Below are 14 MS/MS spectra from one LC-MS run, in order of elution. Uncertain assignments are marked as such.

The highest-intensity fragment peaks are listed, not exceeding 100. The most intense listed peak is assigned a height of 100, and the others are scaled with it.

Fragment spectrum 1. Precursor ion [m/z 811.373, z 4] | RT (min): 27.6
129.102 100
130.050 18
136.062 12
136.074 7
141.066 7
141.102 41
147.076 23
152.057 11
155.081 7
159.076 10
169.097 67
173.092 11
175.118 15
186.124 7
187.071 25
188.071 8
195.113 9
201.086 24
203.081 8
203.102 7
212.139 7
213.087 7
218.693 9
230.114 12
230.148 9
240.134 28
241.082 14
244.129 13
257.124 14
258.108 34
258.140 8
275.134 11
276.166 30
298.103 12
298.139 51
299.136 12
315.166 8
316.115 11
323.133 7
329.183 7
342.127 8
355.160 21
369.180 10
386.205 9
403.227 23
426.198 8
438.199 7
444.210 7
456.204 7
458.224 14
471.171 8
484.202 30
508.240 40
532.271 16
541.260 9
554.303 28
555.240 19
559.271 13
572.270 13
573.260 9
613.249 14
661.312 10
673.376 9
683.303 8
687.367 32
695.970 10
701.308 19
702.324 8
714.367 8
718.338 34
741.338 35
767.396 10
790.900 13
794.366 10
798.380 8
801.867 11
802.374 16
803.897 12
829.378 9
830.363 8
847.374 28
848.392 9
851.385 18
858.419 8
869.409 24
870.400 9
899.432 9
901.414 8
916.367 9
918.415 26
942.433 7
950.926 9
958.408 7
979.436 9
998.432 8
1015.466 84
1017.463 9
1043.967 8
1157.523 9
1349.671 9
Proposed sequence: KAEETKPDEEMKDAPAEGEAAPAEGEEKQQ
ID confidence: confident, 99%
Alternatives: n/a
Modified residues: none; Explained intensity: 48%; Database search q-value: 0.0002
Annotated peaks: 1015.466: y9+, 298.139: int PAE, 508.240: y9++, 718.338: y6+, 258.108: y2-NH3+, 687.367: b6+, 484.202: int PAEGE, 240.134: int APA, 847.374: y7+, 918.415: y8+, 147.076: y1+, 403.227: y3+, 355.160: int DAPA, 555.240: int PAEGEA, 701.308: y6-NH3+, 130.050: y1-NH3+, 802.374: b14++ M+1, 532.271: y4+, 257.124: y2-H2O+, 458.224: b4+, 613.249: int PAEGEE, 559.271: b5+, 298.103: int EGE-H2O, 275.134: y2+, 316.115: int EGE, 801.867: b14++, 695.970: b19+++, 767.396: b7-NH3+, 661.312: y5+, 541.260: b5-H2O+, 829.378: y7-H2O+, 899.432: b8+, 1157.523: b10+, 386.205: y3-NH3+, 830.363: y7-NH3+, 471.171: int PDEE, 315.166: int KDA, 342.127: int PDE, 998.432: y9-NH3+, 444.210: int GEEK, 329.183: b3+

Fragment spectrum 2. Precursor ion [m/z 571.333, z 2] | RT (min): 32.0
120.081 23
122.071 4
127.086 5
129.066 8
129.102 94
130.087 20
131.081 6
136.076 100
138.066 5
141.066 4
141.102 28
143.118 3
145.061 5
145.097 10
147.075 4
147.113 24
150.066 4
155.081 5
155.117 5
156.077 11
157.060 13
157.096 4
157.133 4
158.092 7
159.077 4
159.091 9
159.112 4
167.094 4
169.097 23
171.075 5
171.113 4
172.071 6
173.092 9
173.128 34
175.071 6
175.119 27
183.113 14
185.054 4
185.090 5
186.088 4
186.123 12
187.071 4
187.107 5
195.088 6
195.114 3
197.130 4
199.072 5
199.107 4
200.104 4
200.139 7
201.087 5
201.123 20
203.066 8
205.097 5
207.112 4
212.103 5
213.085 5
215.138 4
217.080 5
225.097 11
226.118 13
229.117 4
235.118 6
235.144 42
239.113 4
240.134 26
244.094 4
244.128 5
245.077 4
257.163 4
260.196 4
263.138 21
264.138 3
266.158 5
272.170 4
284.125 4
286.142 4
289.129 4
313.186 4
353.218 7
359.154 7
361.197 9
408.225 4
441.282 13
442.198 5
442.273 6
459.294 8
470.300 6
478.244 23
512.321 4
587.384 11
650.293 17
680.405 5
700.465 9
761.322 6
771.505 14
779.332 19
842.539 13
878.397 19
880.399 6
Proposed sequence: SDPAALKQAIK
ID confidence: fairly confident, 90%
Alternatives: n/a
Modified residues: none; Explained intensity: 22%; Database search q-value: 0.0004
Annotated peaks: 129.102: y1-H2O+, 147.113: y1+, 130.087: y1-NH3+, 771.505: y7+, 842.539: y8+, 441.282: y4-H2O+, 587.384: y5+, 700.465: y6+, 459.294: y4+, 203.066: b2+, 470.300: y9++, 175.071: a2+, 442.198: b5+, 260.196: y2+, 185.054: b2-H2O+

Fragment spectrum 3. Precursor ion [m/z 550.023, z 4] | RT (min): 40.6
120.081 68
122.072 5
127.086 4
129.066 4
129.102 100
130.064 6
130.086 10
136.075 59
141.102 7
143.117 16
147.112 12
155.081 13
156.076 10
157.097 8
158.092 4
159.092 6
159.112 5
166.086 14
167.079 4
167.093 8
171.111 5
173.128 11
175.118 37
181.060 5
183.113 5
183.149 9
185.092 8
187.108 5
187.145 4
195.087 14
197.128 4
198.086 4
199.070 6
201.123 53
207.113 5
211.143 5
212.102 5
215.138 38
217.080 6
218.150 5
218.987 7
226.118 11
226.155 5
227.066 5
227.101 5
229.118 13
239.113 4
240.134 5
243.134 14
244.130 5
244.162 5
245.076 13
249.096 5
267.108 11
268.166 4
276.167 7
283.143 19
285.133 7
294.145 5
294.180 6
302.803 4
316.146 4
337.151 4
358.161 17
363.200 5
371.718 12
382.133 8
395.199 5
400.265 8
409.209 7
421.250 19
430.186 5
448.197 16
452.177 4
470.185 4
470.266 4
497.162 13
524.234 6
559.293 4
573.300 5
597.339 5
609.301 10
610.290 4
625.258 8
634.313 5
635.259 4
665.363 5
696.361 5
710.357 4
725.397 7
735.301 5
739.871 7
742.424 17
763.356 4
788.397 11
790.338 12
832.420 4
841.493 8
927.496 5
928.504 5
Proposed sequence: LEDLSPSTHNM(ox)DVPNVTRR
ID confidence: fairly confident, 90%
Alternatives: n/a
Modified residues: oxidation on M11; Explained intensity: 18%; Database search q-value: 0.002
Annotated peaks: 215.138: a2+, 175.118: y1+, 421.250: y7++, 742.424: y6+, 358.161: b3+, 243.134: b2+, 371.718: y6++, 609.301: y10++, 841.493: y7+, 725.397: y6-NH3+, 363.200: y6-NH3++, 763.356: y13-NH3++, 158.092: y1-NH3+

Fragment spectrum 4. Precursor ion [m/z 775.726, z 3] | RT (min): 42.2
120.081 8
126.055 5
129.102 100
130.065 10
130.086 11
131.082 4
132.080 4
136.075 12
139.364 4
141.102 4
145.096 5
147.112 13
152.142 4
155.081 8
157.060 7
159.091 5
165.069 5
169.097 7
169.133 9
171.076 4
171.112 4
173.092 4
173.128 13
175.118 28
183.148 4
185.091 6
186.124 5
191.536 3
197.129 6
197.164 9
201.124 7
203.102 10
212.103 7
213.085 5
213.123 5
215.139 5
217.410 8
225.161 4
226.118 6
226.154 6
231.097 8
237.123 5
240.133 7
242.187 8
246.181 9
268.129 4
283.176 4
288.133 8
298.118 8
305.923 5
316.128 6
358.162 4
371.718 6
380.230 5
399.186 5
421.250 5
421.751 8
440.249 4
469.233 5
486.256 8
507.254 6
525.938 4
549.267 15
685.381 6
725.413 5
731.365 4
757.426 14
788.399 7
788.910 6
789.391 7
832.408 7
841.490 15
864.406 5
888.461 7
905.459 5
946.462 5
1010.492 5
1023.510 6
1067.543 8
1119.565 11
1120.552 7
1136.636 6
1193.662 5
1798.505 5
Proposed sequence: KLEDLSPSTHNM(ox)DVPNVTRR
ID confidence: fairly confident, 90%
Alternatives: n/a
Modified residues: oxidation on M12; Explained intensity: 12%; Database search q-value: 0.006
Annotated peaks: 175.118: y1+, 841.490: y7+, 242.187: b2+, 486.256: b4+, 371.718: y6++, 469.233: b4-NH3+, 725.413: y6-NH3+, 421.250: y7++, 225.161: b2-NH3+

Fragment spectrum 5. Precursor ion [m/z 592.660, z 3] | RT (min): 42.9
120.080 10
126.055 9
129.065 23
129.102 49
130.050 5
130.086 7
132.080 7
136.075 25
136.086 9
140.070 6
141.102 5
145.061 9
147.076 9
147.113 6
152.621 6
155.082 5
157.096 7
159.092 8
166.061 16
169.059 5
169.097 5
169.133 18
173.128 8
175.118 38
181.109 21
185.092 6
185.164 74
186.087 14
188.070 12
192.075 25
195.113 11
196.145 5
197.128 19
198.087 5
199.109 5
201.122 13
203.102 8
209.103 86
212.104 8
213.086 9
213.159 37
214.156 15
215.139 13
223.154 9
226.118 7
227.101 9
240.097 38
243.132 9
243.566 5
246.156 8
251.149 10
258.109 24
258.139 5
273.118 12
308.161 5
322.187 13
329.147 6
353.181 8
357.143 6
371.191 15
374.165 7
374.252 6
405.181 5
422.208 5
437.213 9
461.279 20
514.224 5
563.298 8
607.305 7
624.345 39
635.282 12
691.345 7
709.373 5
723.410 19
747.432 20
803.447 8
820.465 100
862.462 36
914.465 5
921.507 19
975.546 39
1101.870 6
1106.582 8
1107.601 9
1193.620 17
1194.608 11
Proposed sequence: VLEQLSGQTPVYSKAR
ID confidence: confident, 99%
Alternatives: n/a
Modified residues: none; Explained intensity: 36%; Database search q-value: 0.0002
Annotated peaks: 820.465: y7+, 185.164: a2+, 624.345: y5+, 175.118: y1+, 213.159: b2+, 136.075: imm Y, 461.279: y4+, 723.410: y6+, 921.507: y8+, 1193.620: y11+, 371.191: int LEQ, 273.118: int SGQ, 246.156: y2+, 1106.582: y10+, 353.181: int LEQ-H2O, 803.447: y7-NH3+, 374.165: int SGQT, 374.252: y3+, 709.373: y13-NH3++

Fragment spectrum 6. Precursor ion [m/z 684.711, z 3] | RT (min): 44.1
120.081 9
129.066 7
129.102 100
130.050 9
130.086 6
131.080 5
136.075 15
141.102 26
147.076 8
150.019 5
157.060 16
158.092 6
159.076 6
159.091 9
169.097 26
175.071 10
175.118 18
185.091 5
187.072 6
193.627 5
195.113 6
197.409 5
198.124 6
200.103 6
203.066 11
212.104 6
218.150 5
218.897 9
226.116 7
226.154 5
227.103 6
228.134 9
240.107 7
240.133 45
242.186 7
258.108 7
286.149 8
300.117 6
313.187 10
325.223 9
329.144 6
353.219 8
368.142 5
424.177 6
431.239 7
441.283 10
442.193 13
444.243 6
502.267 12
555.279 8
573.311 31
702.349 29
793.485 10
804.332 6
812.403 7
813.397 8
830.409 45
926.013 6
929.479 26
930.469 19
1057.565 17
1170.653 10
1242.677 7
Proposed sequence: SDPAALKQAIKVQEAAQQR
ID confidence: confident, 99%
Alternatives: n/a
Modified residues: none; Explained intensity: 46%; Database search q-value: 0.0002
Annotated peaks: 240.133: int PAA, 830.409: y7+, 573.311: y5+, 702.349: y6+, 929.479: y8+, 175.118: y1+, 1057.565: y9+, 442.193: b5+, 502.267: y4+, 203.066: b2+, 175.071: a2+, 1170.653: y10+, 313.187: int QAI, 441.283: int ALKQ, 555.279: b6+, 286.149: y2-NH3+, 353.219: int PAAL, 813.397: y7-NH3+, 431.239: y3+, 812.403: y7-H2O+, 300.117: b3+, 329.144: int QEA, 158.092: y1-NH3+, 424.177: b5-H2O+

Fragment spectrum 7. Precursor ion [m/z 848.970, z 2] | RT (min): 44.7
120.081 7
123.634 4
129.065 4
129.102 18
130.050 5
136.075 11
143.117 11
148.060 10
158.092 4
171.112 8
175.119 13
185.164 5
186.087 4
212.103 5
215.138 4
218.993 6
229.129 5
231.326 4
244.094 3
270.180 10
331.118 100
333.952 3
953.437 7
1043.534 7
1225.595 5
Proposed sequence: AVVIRDGQEQEILAR
ID confidence: fairly confident, 90%
Alternatives: n/a
Modified residues: none; Explained intensity: 24%; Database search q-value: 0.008
Annotated peaks: 175.119: y1+, 143.117: a2+, 270.180: b3+, 171.112: b2+, 1043.534: y9+, 1225.595: b11+, 229.129: y2-NH3+, 158.092: y1-NH3+

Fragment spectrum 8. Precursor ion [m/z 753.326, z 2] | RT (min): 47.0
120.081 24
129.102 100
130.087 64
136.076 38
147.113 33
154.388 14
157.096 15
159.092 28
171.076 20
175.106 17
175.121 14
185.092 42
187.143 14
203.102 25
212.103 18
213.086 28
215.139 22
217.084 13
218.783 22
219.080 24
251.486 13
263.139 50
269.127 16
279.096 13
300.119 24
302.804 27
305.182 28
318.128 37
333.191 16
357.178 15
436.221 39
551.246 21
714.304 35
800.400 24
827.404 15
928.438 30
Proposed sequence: TTDMETIYDMGTK
ID confidence: confident, 99%
Alternatives: n/a
Modified residues: none; Explained intensity: 61%; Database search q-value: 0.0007
Annotated peaks: 129.102: y1-H2O+, 130.087: y1-NH3+, 185.092: b2-H2O+, 436.221: y4+, 136.076: imm Y, 318.128: b3+, 714.304: y6+, 147.113: y1+, 928.438: y8+, 305.182: y3+, 203.102: b2+, 300.119: b3-H2O+, 215.139: int TI, 551.246: y5+, 175.106: a2+, 827.404: y7+, 187.143: int TI-CO, 279.096: int YD

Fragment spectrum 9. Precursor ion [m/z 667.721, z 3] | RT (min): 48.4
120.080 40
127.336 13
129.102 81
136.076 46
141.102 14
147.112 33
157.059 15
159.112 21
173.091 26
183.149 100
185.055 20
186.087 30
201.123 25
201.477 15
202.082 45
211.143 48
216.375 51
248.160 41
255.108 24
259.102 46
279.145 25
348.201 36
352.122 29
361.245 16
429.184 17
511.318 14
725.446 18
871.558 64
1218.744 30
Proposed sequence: SNGQSVPIPIHPSKVVITK
ID confidence: fairly confident, 90%
Alternatives: n/a
Modified residues: none; Explained intensity: 42%; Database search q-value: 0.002
Annotated peaks: 129.102: y1-H2O+, 871.558: y8+, 259.102: b3+, 202.082: b2+, 248.160: y2+, 348.201: int PIH, 147.112: y1+, 1218.744: y11+, 185.055: b2-NH3+, 361.245: y3+

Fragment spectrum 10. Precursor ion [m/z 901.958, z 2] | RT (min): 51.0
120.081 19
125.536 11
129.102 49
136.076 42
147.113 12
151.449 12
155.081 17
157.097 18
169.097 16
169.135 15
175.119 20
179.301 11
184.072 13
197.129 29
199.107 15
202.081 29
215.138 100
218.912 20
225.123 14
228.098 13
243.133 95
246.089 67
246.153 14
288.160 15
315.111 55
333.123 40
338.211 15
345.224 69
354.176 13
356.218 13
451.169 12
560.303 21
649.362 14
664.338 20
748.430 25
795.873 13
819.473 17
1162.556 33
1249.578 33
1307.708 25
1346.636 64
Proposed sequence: ELLTPSGGGGGGGVGFDVAR
ID confidence: fairly confident, 90%
Alternatives: n/a
Modified residues: none; Explained intensity: 55%; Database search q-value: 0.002
Annotated peaks: 215.138: a2+, 243.133: b2+, 345.224: y3+, 1346.636: y16+, 129.102: int GV-CO, 1162.556: y14+, 1249.578: y15+, 202.081: int SGG, 175.119: y1+, 664.338: y6+, 120.081: imm F, 157.097: int GV, 199.107: int TP, 338.211: b3-H2O+, 225.123: b2-H2O+, 246.153: y2+, 356.218: b3+, 184.072: int SGG-H2O

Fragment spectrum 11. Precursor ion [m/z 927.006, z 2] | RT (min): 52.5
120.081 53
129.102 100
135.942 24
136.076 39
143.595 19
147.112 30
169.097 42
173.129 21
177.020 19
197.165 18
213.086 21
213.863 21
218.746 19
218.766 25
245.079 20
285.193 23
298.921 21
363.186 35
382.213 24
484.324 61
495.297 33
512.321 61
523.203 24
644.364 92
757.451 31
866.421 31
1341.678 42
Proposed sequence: KGVNLPGTDVDLPALSEK
ID confidence: fairly confident, 90%
Alternatives: n/a
Modified residues: none; Explained intensity: 61%; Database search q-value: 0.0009
Annotated peaks: 129.102: y1-H2O+, 644.364: y6+, 512.321: b5+, 484.324: a5+, 1341.678: y13+, 169.097: b2-NH3+, 363.186: y3+, 495.297: b5-NH3+, 757.451: y7+, 147.112: y1+, 382.213: b4-NH3+, 285.193: b3+

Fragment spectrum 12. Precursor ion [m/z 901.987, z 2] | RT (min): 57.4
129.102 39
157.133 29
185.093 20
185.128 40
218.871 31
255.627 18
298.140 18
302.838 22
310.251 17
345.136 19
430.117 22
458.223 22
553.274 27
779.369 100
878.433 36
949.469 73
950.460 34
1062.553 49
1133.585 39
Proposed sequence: ALVDTGLAIAVPEGTYGR
ID confidence: fairly confident, 85%
Alternatives: n/a
Modified residues: none; Explained intensity: 60%
Annotated peaks: 779.369: y7+, 949.469: y9+, 1062.553: y10+, 185.128: b2+, 1133.585: y11+, 878.433: y8+, 157.133: a2+, 553.274: y5+

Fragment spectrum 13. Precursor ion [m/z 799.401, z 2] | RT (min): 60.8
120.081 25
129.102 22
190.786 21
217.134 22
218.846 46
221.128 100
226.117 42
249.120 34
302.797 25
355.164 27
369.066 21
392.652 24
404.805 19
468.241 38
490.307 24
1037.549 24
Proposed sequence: TFSPQEISSMVLMK
ID confidence: tentative, 60%
Alternatives: n/a
Annotated peaks: 221.128: a2+, 226.117: int PQ, 249.120: b2+, 355.164: int PQE, 120.081: imm F, 1037.549: y9+, 490.307: y4+, 129.102: y1-H2O+

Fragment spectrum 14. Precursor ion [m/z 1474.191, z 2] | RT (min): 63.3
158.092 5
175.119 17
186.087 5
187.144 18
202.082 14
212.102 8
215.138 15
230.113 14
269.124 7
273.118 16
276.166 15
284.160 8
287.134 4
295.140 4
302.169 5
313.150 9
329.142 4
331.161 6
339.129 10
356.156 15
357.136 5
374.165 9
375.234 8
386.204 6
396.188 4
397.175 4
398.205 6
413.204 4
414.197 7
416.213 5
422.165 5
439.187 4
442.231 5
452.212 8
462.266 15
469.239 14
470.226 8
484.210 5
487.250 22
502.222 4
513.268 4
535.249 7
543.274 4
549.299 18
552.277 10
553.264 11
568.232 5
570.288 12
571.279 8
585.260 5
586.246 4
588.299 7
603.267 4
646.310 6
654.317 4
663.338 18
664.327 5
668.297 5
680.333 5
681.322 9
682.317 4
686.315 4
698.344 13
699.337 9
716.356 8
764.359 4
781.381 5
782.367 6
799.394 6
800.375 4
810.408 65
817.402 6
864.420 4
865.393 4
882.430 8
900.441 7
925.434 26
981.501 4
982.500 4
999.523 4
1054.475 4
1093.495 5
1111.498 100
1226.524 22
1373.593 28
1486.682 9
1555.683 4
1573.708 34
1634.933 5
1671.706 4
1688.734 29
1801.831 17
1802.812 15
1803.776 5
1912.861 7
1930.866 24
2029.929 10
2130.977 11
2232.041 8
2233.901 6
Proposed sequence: TLSNATQTTVEIDSLFDGEDFNSSVTR
ID confidence: confident, 99%
Alternatives: n/a
Modified residues: none; Explained intensity: 74%; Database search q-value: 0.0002
Annotated peaks: 1111.498: y10+, 810.408: y7+, 1573.708: y14+, 1688.734: y15+, 1373.593: y12+, 925.434: y8+, 1930.866: y17+, 1226.524: y11+, 487.250: b5+, 187.144: a2+, 663.338: y6+, 549.299: y5+, 175.119: y1+, 1801.831: y16+, 273.118: int SNA, 276.166: y2+, 215.138: b2+, 462.266: y4+, 230.113: int TQ, 202.082: int SN, 469.239: b5-H2O+, 698.344: b7-H2O+, 570.288: b6-H2O+, 2130.977: y19+, 2029.929: y18+, 1486.682: y13+, 313.150: int TQT-H2O, 374.165: int SNAT, 2232.041: y20+, 284.160: b3-H2O+, 470.226: b5-NH3+, 212.102: int TQ-H2O, 716.356: b7+, 375.234: y3+, 588.299: b6+, 269.124: int NAT-H2O, 1912.861: y17-H2O+, 900.441: b9-H2O+, 799.394: b8-H2O+, 386.204: int LSNA, 331.161: int TQT, 817.402: b8+, 398.205: b4-H2O+, 646.310: y6-NH3+, 186.087: int NA, 1093.495: y10-H2O+, 302.169: b3+, 158.092: y1-NH3+, 416.213: b4+, 800.375: b8-NH3+, 1054.475: y9+, 287.134: int NAT, 1671.706: y15-NH3+

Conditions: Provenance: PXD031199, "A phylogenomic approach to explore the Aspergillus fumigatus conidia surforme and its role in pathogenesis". Sample details: material: conidial surface peptides (trypsin shaving); medium: potato dextrose agar. Peptides were produced with trypsin as the protease. The instrument was Q Exactive HF.